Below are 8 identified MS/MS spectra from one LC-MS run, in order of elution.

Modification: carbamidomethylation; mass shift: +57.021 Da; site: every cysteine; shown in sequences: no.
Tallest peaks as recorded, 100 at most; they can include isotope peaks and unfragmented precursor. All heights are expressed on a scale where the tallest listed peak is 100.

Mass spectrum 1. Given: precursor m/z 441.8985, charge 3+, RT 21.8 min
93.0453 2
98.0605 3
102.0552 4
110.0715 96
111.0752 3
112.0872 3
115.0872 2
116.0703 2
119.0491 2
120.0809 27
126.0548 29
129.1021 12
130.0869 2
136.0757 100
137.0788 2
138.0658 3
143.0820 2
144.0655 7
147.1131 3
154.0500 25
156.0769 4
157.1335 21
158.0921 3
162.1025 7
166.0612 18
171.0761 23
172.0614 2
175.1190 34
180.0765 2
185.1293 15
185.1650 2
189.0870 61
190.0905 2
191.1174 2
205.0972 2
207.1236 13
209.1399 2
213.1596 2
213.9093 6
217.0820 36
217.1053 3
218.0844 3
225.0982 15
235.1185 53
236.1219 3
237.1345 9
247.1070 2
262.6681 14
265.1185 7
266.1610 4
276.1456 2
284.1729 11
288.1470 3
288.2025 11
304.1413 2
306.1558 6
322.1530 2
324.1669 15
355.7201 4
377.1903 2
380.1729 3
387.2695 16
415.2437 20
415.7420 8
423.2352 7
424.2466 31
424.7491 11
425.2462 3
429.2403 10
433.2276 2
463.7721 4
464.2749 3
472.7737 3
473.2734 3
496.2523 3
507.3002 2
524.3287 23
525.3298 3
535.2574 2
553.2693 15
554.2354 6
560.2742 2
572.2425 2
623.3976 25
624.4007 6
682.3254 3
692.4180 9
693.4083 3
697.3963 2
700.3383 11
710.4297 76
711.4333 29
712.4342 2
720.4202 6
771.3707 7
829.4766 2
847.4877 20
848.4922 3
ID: SEYPHSVHVLR
Match probability: 0.99
Elemental formula: C59H90N18O17 | Bonds covered: 9 of 10 | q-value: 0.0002
Annotation:
- 102.0552: imm. E
- 110.0715: imm. H
- 111.0752: imm. H+i
- 112.0872: imm. R-17
- 136.0757: imm. Y
- 137.0788: imm. Y+i
- 158.0921: y_1-17
- 175.1190: y_1
- 185.1650: internal VL-28
- 189.0870: a_2
- 190.0905: a_2+i
- 207.1236: internal PH-28
- 209.1399: internal VH-28
- 213.1596: internal VL
- 217.0820: b_2
- 218.0844: b_2+i
- 225.0982: internal HS
- 235.1185: internal PH
- 236.1219: internal PH+i
- 237.1345: internal VH
- 262.6681: y_4^2
- 288.2025: y_2
- 304.1413: internal PHS-18
- 306.1558: internal HSV-18
- 322.1530: internal PHS
- 324.1669: internal HSV
- 355.7201: y_6^2
- 387.2695: y_3
- 415.2437: y_7-18^2
- 415.7420: y_7-18^2+i
- 423.2352: internal SVHV
- 424.2466: y_7^2
- 424.7491: y_7^2+i
- 463.7721: y_8-18^2
- 464.2749: y_8-18^2+i
- 472.7737: y_8^2
- 473.2734: y_8^2+i
- 507.3002: y_4-17
- 524.3287: y_4
- 525.3298: y_4+i
- 623.3976: y_5
- 624.4007: y_5+i
- 692.4180: y_6-18
- 693.4083: y_6-17
- 710.4297: y_6
- 711.4333: y_6+i
- 712.4342: y_6+2i
- 829.4766: y_7-18
- 847.4877: y_7
- 848.4922: y_7+i

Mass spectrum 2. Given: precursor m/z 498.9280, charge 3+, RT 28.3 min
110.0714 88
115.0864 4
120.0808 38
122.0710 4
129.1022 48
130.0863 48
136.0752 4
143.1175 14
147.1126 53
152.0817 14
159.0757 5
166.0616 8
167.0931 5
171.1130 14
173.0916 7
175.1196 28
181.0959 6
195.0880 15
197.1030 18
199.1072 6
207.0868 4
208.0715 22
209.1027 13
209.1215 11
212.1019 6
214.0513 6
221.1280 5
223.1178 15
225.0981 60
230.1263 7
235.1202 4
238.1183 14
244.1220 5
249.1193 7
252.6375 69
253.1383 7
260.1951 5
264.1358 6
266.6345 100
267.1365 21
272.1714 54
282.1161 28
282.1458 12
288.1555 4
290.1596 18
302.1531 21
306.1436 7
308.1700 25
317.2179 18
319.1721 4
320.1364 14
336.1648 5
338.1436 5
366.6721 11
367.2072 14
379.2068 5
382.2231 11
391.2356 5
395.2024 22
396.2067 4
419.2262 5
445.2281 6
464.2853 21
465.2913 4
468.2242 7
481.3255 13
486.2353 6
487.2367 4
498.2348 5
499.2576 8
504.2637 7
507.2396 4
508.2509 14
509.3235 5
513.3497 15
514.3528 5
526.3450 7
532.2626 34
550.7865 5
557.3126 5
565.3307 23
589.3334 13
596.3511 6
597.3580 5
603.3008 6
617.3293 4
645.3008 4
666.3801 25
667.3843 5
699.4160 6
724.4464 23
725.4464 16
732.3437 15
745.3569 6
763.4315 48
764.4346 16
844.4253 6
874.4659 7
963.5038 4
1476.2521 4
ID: SHGIHAEPTTFGLK
Match probability: 0.99
Elemental formula: C67H103N19O20 | Bonds covered: 12 of 13 | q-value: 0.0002
Annotation:
- 110.0714: imm. H
- 120.0808: imm. F
- 129.1022: y_1-18
- 130.0863: y_1-17
- 143.1175: internal GI-28
- 147.1126: y_1
- 167.0931: internal HG-28
- 171.1130: internal GI
- 181.0959: internal PT-18
- 195.0880: internal HG
- 197.1030: a_2
- 199.1072: internal PT
- 207.0868: b_2-18
- 209.1027: internal HA
- 225.0981: b_2
- 260.1951: y_2
- 266.6345: b_5^2
- 267.1365: b_5^2+i
- 282.1161: b_3
- 302.1531: b_6^2
- 306.1436: internal TFG
- 308.1700: internal HGI
- 317.2179: y_3
- 320.1364: internal HAE-18
- 338.1436: internal HAE
- 366.6721: b_7^2
- 367.2072: a_4
- 379.2068: internal GIHA
- 382.2231: y_7^2
- 395.2024: b_4
- 396.2067: b_4+i
- 419.2262: internal TFGL
- 445.2281: internal HGIH
- 464.2853: y_4
- 465.2913: y_4+i
- 504.2637: a_5
- 507.2396: b_10-18^2
- 532.2626: b_5
- 550.7865: y_10^2
- 565.3307: y_5
- 603.3008: b_6
- 617.3293: internal PTTFGL
- 666.3801: y_6
- 667.3843: y_6+i
- 732.3437: b_7
- 763.4315: y_7
- 764.4346: y_7+i
- 874.4659: y_8-18
- 963.5038: y_9

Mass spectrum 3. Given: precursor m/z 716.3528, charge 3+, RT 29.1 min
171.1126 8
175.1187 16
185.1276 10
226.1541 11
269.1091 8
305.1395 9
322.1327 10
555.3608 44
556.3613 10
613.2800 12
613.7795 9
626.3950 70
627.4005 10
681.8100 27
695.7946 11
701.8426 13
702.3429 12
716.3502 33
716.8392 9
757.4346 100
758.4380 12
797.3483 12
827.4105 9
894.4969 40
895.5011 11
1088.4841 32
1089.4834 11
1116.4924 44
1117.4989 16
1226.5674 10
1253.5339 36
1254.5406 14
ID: GIRFESHCEHHMAPIIGR
Match probability: 0.90
Elemental formula: C92H143N31O25S2 | Bonds covered: 8 of 17 | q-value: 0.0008
Annotation:
- 171.1126: b_2
- 175.1187: y_1
- 555.3608: y_5
- 556.3613: y_5+i
- 626.3950: y_6
- 627.4005: y_6+i
- 695.7946: b_11^2
- 716.3502: precursor^3
- 757.4346: y_7
- 758.4380: y_7+i
- 827.4105: b_7
- 894.4969: y_8
- 895.5011: y_8+i
- 1088.4841: a_9
- 1089.4834: a_9+i
- 1116.4924: b_9
- 1117.4989: b_9+i
- 1253.5339: b_10
- 1254.5406: b_10+i

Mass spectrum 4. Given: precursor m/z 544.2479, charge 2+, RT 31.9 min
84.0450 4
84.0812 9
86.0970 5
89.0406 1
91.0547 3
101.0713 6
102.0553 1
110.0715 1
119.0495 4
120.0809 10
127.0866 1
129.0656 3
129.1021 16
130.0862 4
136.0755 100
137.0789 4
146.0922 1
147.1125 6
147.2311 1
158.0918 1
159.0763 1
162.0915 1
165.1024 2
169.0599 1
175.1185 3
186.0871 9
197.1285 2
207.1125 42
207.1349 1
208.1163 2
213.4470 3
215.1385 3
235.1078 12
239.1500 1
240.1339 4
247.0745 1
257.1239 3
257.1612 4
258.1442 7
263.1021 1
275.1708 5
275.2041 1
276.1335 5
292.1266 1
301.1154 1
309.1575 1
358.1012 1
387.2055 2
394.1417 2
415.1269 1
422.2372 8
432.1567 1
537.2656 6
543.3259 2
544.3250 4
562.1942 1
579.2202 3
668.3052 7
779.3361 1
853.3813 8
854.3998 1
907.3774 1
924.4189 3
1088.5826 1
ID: YAGQMDFQK
Match probability: 0.99
Elemental formula: C48H70N12O15S | Bonds covered: 8 of 8 | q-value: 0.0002
Annotation:
- 84.0450: imm. Q-17
- 84.0812: imm. K-17
- 101.0713: imm. Q
- 120.0809: imm. F
- 129.0656: internal AG
- 129.1021: y_1-18
- 130.0862: y_1-17
- 136.0755: imm. Y
- 137.0789: imm. Y+i
- 147.1125: y_1
- 158.0918: internal GQ-28
- 186.0871: internal GQ
- 207.1125: a_2
- 208.1163: a_2+i
- 235.1078: b_2
- 247.0745: internal MD
- 257.1239: internal AGQ
- 257.1612: y_2-18
- 258.1442: y_2-17
- 263.1021: internal DF
- 275.1708: y_2
- 276.1335: internal FQ
- 292.1266: b_3
- 394.1417: internal MDF
- 422.2372: y_3
- 432.1567: internal GQMD
- 537.2656: y_4
- 668.3052: y_5
- 779.3361: y_6-17
- 853.3813: y_7
- 924.4189: y_8

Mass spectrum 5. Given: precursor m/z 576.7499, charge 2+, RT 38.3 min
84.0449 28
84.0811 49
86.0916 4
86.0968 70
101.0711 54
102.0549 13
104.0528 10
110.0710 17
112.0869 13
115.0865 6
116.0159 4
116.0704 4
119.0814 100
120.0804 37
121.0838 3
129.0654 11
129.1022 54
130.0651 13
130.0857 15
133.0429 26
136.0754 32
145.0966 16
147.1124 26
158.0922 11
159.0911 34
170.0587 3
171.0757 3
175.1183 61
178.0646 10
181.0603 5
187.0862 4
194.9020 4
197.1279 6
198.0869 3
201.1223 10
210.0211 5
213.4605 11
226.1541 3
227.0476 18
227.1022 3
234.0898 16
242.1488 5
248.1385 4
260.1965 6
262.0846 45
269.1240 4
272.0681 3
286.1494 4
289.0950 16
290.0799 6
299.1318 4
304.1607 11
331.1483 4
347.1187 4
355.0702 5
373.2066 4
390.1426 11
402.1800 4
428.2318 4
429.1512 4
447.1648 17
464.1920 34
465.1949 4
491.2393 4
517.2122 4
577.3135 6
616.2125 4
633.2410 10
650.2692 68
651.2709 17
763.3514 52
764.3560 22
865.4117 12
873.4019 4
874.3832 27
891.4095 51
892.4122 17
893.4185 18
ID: TCQLWCER
Match probability: 0.99
Elemental formula: C47H73N15O15S2 | Bonds covered: 6 of 7 | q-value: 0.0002
Annotation:
- 84.0449: imm. E-18
- 86.0968: imm. L/I
- 101.0711: imm. Q
- 102.0549: imm. E
- 112.0869: imm. R-17
- 133.0429: imm. C(cam)
- 158.0922: y_1-17
- 159.0911: imm. W
- 175.1183: y_1
- 234.0898: a_2
- 242.1488: internal QL
- 262.0846: b_2
- 272.0681: internal CE-18
- 286.1494: y_2-18
- 289.0950: internal CQ
- 290.0799: internal CE
- 304.1607: y_2
- 347.1187: internal WC
- 390.1426: b_3
- 402.1800: internal CQL
- 447.1648: y_3-17
- 464.1920: y_3
- 465.1949: y_3+i
- 633.2410: y_4-17
- 650.2692: y_4
- 651.2709: y_4+i
- 763.3514: y_5
- 764.3560: y_5+i
- 873.4019: y_6-18
- 874.3832: y_6-17
- 891.4095: y_6
- 892.4122: y_6+i
- 893.4185: y_6+2i

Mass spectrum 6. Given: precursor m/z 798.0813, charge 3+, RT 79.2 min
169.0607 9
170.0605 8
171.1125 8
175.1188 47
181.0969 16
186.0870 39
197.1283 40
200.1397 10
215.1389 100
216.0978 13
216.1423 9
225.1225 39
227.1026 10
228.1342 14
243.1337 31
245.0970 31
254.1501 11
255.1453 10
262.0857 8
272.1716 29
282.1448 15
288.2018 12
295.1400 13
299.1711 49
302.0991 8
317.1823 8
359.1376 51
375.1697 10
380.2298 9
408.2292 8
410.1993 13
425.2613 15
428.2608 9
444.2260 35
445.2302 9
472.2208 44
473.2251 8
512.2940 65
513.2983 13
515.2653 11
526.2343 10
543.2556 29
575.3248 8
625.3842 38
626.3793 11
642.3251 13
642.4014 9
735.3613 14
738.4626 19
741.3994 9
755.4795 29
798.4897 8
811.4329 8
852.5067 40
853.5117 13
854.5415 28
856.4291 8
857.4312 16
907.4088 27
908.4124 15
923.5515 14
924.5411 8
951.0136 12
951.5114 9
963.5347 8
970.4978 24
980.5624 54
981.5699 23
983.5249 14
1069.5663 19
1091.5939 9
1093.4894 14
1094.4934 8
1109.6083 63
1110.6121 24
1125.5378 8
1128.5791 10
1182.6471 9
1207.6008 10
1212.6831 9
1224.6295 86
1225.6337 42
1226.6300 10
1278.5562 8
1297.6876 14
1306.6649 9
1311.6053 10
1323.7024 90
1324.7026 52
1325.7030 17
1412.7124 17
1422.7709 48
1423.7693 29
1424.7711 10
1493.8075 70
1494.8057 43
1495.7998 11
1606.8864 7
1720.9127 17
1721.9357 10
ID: EIGQPM[Oxidation]NIAVVDEGANLISHIR
Match probability: 0.99
Elemental formula: C102H170N30O34S | Bonds covered: 16 of 21 | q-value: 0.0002
Annotation:
- 171.1125: internal IG
- 175.1188: y_1
- 186.0870: internal GQ
- 200.1397: internal NI-28
- 215.1389: a_2
- 216.1423: a_2+i
- 225.1225: b_2-18
- 228.1342: internal NI
- 243.1337: b_2
- 245.0970: internal PM[Oxidation]
- 262.0857: internal M[Oxidation]N
- 282.1448: b_3-18
- 288.2018: y_2
- 299.1711: internal IGQ
- 302.0991: internal DEG
- 359.1376: internal PM[Oxidation]N
- 375.1697: internal M[Oxidation]NI
- 410.1993: b_4-18
- 425.2613: y_3
- 472.2208: internal PM[Oxidation]NI
- 473.2251: internal PM[Oxidation]NI+i
- 512.2940: y_4
- 513.2983: y_4+i
- 543.2556: internal PM[Oxidation]NIA
- 625.3842: y_5
- 642.3251: internal PM[Oxidation]NIAV
- 738.4626: y_6
- 852.5067: y_7
- 853.5117: y_7+i
- 923.5515: y_8
- 963.5347: y_9-17
- 980.5624: y_9
- 981.5699: y_9+i
- 1091.5939: y_10-18
- 1109.6083: y_10
- 1110.6121: y_10+i
- 1207.6008: y_11-17
- 1224.6295: y_11
- 1225.6337: y_11+i
- 1226.6300: y_11+2i
- 1306.6649: y_12-17
- 1323.7024: y_12
- 1324.7026: y_12+i
- 1325.7030: y_12+2i
- 1422.7709: y_13
- 1423.7693: y_13+i
- 1424.7711: y_13+2i
- 1493.8075: y_14
- 1494.8057: y_14+i
- 1495.7998: y_14+2i
- 1606.8864: y_15

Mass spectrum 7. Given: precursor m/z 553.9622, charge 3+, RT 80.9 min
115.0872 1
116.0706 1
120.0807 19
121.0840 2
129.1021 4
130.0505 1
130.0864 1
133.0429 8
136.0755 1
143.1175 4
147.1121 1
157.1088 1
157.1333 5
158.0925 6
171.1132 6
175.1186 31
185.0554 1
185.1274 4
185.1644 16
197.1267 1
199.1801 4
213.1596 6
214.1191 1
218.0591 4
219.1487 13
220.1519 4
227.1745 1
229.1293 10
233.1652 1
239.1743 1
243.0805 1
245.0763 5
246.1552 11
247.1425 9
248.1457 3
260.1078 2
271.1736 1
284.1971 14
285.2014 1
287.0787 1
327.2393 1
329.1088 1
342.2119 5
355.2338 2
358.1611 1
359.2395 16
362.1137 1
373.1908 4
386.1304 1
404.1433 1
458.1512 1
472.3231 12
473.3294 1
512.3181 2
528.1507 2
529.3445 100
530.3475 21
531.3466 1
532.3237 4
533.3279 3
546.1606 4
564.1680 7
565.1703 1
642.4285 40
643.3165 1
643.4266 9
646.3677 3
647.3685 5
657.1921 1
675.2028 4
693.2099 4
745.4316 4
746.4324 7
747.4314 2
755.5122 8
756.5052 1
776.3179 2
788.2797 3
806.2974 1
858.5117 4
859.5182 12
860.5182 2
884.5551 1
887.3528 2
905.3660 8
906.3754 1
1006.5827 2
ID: IVCGSGSDELLGLLAR
Match probability: 0.99
Elemental formula: C70H122N20O24S | Bonds covered: 10 of 15 | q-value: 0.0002
Annotation:
- 133.0429: imm. C(cam)
- 143.1175: internal LG-28
- 157.1088: y_1-18
- 157.1333: internal LA-28
- 158.0925: y_1-17
- 171.1132: internal LG
- 175.1186: y_1
- 185.1274: internal LA
- 185.1644: a_2
- 199.1801: internal LL-28
- 213.1596: b_2
- 218.0591: internal CG
- 227.1745: internal LL
- 229.1293: y_2-17
- 245.0763: internal DE
- 246.1552: y_2
- 260.1078: internal VC
- 284.1971: internal LLG
- 285.2014: internal LLG+i
- 342.2119: y_3-17
- 355.2338: internal GLLA
- 358.1611: internal DEL
- 359.2395: y_3
- 362.1137: internal CGSG
- 373.1908: b_3
- 472.3231: y_4
- 473.3294: y_4+i
- 512.3181: y_5-17
- 529.3445: y_5
- 530.3475: y_5+i
- 531.3466: y_5+2i
- 642.4285: y_6
- 643.4266: y_6+i
- 755.5122: y_7
- 776.3179: b_8
- 884.5551: y_8
- 887.3528: b_9-18
- 905.3660: b_9
- 906.3754: b_9+i

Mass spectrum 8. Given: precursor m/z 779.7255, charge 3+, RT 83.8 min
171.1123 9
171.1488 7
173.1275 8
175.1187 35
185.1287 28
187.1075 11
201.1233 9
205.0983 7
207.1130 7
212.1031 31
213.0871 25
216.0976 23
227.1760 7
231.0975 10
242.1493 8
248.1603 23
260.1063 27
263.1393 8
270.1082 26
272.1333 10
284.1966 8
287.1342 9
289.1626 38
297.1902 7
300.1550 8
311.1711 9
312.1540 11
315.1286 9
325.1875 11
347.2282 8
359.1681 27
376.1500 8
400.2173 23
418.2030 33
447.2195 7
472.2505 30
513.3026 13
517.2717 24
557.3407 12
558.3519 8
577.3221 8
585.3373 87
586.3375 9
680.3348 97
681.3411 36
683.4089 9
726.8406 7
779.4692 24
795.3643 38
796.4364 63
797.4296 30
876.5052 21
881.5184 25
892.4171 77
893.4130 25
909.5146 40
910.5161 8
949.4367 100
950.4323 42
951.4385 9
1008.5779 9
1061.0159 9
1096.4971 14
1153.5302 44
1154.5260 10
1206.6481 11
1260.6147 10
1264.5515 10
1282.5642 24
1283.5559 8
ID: IASQLLGLMQEGFGPDYVENR
Match probability: 0.99
Elemental formula: C103H161N27O33S | Bonds covered: 15 of 20 | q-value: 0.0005
Annotation:
- 171.1123: internal LG
- 175.1187: y_1
- 185.1287: b_2
- 205.0983: internal GF
- 213.0871: internal PD
- 216.0976: internal SQ
- 227.1760: internal LL
- 242.1493: internal QL
- 260.1063: internal MQ
- 263.1393: internal YV
- 270.1082: internal GPD
- 272.1333: y_2-17
- 284.1966: internal LLG
- 287.1342: internal ASQ
- 289.1626: y_2
- 315.1286: internal QEG
- 359.1681: internal GFGP
- 376.1500: internal PDY
- 400.2173: b_4
- 418.2030: y_3
- 513.3026: b_5
- 517.2717: y_4
- 680.3348: y_5
- 681.3411: y_5+i
- 683.4089: b_7
- 795.3643: y_6
- 892.4171: y_7
- 893.4130: y_7+i
- 909.5146: b_9-18
- 910.5161: b_9-18+i
- 949.4367: y_8
- 950.4323: y_8+i
- 951.4385: y_8+2i
- 1096.4971: y_9
- 1153.5302: y_10
- 1154.5260: y_10+i
- 1264.5515: y_11-18
- 1282.5642: y_11

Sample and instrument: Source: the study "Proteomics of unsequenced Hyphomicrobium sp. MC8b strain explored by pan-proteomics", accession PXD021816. The sample derives from Hyphomicrobium sp. MC8b. Cell pellets lysed in LDS buffer with bead beating; short SDS-PAGE, single gel band in-gel trypsin digestion; nanoLC C18 90-min gradient on Q Exactive HF, Top20 data-dependent HCD, label-free quantification. Sample conditions: strain: MC8b; material: cells; medium: mineral minimal medium; time: exponential phase; genome: PRJEB40967. The protease here was trypsin. Acquisition was done on Q Exactive HF.